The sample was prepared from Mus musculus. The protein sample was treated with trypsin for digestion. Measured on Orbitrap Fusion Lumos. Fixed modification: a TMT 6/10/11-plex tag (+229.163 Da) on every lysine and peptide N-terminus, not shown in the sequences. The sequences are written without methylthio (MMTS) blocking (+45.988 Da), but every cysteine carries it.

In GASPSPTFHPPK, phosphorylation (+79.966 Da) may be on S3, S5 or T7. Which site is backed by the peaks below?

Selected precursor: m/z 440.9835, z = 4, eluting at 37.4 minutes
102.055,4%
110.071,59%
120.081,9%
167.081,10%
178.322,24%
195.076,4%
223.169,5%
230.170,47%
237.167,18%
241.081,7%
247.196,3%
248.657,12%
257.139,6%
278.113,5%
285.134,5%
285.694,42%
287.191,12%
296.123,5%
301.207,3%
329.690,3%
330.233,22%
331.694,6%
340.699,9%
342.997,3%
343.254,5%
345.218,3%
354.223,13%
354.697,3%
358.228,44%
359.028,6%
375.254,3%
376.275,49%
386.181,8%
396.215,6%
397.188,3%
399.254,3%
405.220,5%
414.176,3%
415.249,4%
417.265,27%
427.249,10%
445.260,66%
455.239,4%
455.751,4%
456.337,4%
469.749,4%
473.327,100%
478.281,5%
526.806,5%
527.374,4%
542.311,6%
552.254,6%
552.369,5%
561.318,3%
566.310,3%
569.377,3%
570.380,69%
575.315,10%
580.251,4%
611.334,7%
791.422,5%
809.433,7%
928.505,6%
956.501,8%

On the basis of b3 at 445.260 and b4 at 542.311, the site that fits is S5, not S3. The ion evidence from y6^2 at 478.281 and y7^2 at 526.806 matches a modified S5 and not a modification on T7. The modified residue is S5: GASPS[Phospho]PTFHPPK.

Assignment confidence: confident, 99%
Explained peaks: 110.071 immonium H; 120.081 immonium F; 230.170 cleaved tag; 237.167 y2^2; 257.139 int(FH-CO); 285.134 int(FH); 285.694 y3^2; 287.191 b1; 330.233 a2; 354.223 y4^2; 358.228 b2; 376.275 y1; 386.181 int(TFH); 417.265 a3; 427.249 b3-H2O; 445.260 b3; 473.327 y2; 478.281 y6^2; 526.806 y7^2; 542.311 b4; 552.369 y3-H2O; 561.318 y8-H3PO4^2; 570.380 y3; 611.334 b5-H3PO4; 809.433 b7-H3PO4; 956.501 b8-H3PO4